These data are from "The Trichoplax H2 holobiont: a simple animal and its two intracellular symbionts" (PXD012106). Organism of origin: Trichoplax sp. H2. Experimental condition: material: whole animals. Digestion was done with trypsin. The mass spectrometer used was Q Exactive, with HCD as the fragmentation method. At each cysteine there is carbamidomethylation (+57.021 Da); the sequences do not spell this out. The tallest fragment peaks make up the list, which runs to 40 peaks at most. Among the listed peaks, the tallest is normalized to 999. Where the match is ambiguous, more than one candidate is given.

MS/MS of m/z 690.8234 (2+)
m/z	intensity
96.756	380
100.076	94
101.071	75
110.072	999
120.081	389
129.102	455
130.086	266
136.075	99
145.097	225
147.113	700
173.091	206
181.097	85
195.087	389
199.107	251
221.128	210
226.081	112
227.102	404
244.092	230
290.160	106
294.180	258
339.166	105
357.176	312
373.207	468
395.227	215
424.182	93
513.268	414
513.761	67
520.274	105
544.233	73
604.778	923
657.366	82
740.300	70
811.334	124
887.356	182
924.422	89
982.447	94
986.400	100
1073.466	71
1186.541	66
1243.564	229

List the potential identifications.
1. HGLEDGDYVTFK - very high

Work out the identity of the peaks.
110.072 [immonium H], 120.081 [immonium F], 129.102 [y1-H2O], 130.086 [y1-NH3], 136.075 [immonium Y], 147.113 [y1], 195.087 [b2], 290.160 [b3-H2O], 294.180 [y2], 395.227 [y3], 544.233 [b10++], 657.366 [y5], 887.356 [b8], 1073.466 [y9], 1186.541 [y10], 1243.564 [y11]

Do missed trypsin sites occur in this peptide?
No missed sites.

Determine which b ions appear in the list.
b2, b8 and b10.

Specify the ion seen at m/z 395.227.
That's y3 at m/z 395.227, in other words the last 3 residues (TFK), charge 1+.